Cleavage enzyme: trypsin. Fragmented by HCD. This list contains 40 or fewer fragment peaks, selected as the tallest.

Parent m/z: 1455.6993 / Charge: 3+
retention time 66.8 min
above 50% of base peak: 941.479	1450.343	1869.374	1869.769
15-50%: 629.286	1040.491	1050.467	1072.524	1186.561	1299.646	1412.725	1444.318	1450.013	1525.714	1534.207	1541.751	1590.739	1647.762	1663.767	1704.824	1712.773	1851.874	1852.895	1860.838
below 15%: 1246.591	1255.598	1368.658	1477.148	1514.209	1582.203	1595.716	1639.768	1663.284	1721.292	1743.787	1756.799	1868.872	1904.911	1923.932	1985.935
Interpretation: LNDSQAPKADAQQNNFNKDQQSAFYEILNMPNLNEAQR
How sure: high
Mods: none; Calculated monoisotopic mass: 4364.0516 Da; Error: +5.6 ppm; Share of listed intensity explained: 62%; Backbone bonds with an ion: 12 of 37; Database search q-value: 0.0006; Residues the ladder does not order: L1-A6, P7-D10, A11-N15, F16-D19, Q20-A23, P31-R38
Identified fragments: [(941.479, "y8"), (1072.524, "y9"), (1186.561, "y10"), (1299.646, "y11"), (1412.725, "y12"), (1541.751, "y13"), (1704.824, "y14"), (1851.874, "y15"), (1663.284, "y28^2"), (1868.872, "y32^2"), (629.286, "b6"), (1040.491, "b10"), (1595.716, "b15"), (1050.467, "b19^2"), (1477.148, "b26^2"), (1712.773, "b30^2"), (1904.911, "y16-H2O"), (1246.591, "y21-NH3^2"), (1450.013, "parent-NH3^3"), (1450.343, "parent-NH3^3 isotope"), (1869.374, "y32^2 isotope")]